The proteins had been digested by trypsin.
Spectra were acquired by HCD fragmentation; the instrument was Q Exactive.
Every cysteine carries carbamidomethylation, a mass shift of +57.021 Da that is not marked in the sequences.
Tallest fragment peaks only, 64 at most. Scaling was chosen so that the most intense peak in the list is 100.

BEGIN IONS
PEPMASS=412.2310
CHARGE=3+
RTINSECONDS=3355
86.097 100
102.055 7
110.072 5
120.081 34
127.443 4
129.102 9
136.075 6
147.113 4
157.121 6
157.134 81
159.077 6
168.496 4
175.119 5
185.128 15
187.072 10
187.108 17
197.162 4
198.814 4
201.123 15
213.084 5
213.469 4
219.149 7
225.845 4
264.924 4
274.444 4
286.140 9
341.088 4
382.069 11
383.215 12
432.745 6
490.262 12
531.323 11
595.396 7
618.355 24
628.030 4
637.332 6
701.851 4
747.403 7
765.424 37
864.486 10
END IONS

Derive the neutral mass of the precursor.
Using (m/z − 1.00728) × 3, the mass is 1233.671 Da.

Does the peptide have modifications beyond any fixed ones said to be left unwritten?
None to report.

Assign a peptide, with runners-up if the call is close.
1) ALADVFSLRDK [near certain]

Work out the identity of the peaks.
86.097 imm. L/I, 120.081 imm. F, 129.102 y1-H2O, 147.113 y1, 157.134 a2, 159.077 internal-AD-CO, 185.128 b2, 187.072 internal-AD, 201.123 internal-SL, 286.140 internal-ADV, 383.215 y6++, 432.745 y7++, 490.262 y8++, 531.323 y4, 618.355 y5, 765.424 y6, 864.486 y7

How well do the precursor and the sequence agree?
m/z (calc) = 412.2312; error = -0.5 ppm.

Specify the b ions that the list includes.
b2.

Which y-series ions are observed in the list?
y1, y4, y5, y6, y7 and y8.

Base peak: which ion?
m/z 86.097 is imm. L/I: the immonium ion of leucine or isoleucine.